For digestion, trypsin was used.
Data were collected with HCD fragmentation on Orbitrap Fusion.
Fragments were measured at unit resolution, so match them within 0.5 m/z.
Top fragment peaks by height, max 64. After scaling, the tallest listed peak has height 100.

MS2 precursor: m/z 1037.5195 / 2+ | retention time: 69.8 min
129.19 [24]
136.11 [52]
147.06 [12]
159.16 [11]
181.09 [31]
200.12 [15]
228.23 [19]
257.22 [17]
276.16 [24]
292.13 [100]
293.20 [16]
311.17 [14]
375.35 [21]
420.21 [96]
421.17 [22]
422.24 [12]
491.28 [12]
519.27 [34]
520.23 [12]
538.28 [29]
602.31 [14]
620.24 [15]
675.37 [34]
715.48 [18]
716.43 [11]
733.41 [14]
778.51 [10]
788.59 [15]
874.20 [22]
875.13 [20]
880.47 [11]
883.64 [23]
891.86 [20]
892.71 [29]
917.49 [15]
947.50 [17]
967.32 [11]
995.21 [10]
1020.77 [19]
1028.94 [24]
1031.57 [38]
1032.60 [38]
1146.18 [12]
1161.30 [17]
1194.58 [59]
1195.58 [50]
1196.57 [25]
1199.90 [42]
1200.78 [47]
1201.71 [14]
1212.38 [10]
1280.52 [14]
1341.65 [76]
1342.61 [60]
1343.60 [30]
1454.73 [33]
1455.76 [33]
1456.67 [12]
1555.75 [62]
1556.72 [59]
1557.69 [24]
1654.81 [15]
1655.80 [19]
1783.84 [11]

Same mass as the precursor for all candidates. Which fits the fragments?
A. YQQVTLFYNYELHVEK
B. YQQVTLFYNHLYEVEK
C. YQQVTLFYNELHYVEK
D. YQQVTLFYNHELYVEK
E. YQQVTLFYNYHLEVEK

Answer: C
In terms of matched b and y ions, the counts are 18 for A, 18 for B, 21 for C, 19 for D and 18 for E.

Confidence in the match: 99%
Fragment ions: [(129.19, "y1-18"), (147.06, "y1"), (276.16, "y2"), (292.13, "b2"), (375.35, "y3"), (420.21, "b3"), (421.17, "b3 13C"), (491.28, "a4"), (519.27, "b4"), (538.28, "y4"), (602.31, "b5-18"), (620.24, "b5"), (675.37, "y5"), (715.48, "b6-18"), (733.41, "b6"), (778.51, "y12^2"), (788.59, "y6"), (880.47, "b7"), (891.86, "y14^2"), (917.49, "y7"), (1031.57, "y8"), (1194.58, "y9"), (1195.58, "y9 13C"), (1341.65, "y10"), (1342.61, "y10 13C"), (1454.73, "y11"), (1455.76, "y11 13C"), (1555.75, "y12"), (1556.72, "y12 13C"), (1654.81, "y13"), (1655.80, "y13 13C")]